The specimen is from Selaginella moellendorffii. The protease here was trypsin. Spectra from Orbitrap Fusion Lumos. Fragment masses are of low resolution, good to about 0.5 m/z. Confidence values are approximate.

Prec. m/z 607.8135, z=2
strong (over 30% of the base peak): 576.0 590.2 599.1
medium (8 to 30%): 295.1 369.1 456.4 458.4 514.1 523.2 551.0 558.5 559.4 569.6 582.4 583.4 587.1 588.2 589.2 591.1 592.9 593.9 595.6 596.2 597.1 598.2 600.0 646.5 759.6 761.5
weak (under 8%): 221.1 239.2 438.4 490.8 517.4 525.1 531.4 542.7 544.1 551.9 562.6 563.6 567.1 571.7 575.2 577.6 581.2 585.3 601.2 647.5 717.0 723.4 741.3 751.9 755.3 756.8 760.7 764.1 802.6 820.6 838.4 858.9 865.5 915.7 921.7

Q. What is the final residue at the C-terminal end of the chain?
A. The residue is lysine (K).

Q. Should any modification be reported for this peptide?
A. Yes, the following: oxidation on M10.

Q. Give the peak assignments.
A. 559.4 = y4 | 646.5 = y5 | 759.6 = y6 | 915.7 = y8 | 458.4 = y8(2+) | 523.2 = y9(2+) | 558.5 = y10(2+) | 456.4 = b5 | 569.6 = b6 | 921.7 = b9 | 438.4 = b5-H2O | 599.1 = prec-H2O(2+) | 647.5 = y5 13C | 760.7 = y6 13C

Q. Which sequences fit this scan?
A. VAEGVLSHQM[Oxidation]K (prob. 99%)

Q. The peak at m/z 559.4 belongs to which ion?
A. m/z 559.4, ion y4, the last 4 residues (HQMK), charge 1+.

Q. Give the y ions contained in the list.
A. y4, y5, y6, y8, y9 and y10.

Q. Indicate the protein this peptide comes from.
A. ERBB-3 BINDING PROTEIN 1 (SELMODRAFT_127648, D8SXZ2), residues 180 to 190 (shared; other genes: 1).

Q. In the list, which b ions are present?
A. b5, b6 and b9.